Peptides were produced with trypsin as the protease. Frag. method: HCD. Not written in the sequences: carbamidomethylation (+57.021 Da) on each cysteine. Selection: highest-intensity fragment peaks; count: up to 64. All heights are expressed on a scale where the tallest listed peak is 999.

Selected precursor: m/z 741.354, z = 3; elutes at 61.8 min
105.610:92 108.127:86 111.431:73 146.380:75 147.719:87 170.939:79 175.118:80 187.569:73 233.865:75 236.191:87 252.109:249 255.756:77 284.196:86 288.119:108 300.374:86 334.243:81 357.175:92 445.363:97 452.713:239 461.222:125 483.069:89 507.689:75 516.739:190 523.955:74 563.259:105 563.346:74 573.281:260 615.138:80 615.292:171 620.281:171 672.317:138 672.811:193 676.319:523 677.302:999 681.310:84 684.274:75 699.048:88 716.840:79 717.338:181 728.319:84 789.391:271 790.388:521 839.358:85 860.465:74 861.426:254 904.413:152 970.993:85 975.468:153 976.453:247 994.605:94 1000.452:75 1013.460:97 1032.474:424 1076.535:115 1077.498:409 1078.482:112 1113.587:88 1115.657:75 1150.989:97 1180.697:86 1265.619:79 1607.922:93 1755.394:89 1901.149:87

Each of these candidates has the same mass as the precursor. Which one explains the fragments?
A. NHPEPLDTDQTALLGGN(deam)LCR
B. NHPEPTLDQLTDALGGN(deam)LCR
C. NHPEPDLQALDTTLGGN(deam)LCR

Choice B (NHPEPTLDQLTDALGGN(deam)LCR). Matches among the b and y ions: 9 for A, 18 for B and 7 for C.

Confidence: 99%
Labelled peaks:
  175.118 y1
  252.109 b2
  288.119 int TDA
  357.175 int LDQ
  452.713 b8^2+
  516.739 b9^2+
  563.259 y4
  573.281 b10^2+
  615.292 b11-NH3^2+
  620.281 y5
  672.317 b12-H2O^2+
  672.811 b12-NH3^2+
  677.302 y6
  681.310 b12^2+
  716.840 b13^2+
  717.338 y13^2+
  789.391 b7
  790.388 y7
  861.426 y8
  904.413 b8
  976.453 y9
  1032.474 b9
  1077.498 y10